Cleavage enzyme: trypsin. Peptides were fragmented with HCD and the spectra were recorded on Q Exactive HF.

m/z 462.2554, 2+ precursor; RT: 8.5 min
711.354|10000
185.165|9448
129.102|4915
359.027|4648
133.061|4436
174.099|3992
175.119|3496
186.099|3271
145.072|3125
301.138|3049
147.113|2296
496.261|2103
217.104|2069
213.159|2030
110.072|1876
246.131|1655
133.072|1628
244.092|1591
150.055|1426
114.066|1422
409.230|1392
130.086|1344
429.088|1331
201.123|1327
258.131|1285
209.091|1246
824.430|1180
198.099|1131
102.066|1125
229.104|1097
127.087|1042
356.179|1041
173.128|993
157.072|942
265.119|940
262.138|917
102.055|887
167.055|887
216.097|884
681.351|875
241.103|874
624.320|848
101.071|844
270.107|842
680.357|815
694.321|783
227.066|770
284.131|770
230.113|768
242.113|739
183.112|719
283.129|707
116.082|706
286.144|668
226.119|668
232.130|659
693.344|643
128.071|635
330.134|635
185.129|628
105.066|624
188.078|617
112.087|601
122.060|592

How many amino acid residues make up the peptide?
8 residues long.

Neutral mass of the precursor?
First m/z − 1.00728, then × 2: 922.496 Da.

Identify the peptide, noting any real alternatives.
{"VISQSPHR": "almost certain, 99%"}

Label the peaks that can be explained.
y6 711.354, a2 185.165, y1 175.119, y4 496.261, b2 213.159, imm. H 110.072, y3 409.230, y7 824.430, y6++ 356.179, y5 624.320, imm. Q 101.071, y6-NH3 694.321, y6-H2O 693.344, imm. R-NH3 112.087

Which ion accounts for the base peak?
Identity of m/z 711.354: y6 - the last 6 residues (SQSPHR), charge 1+.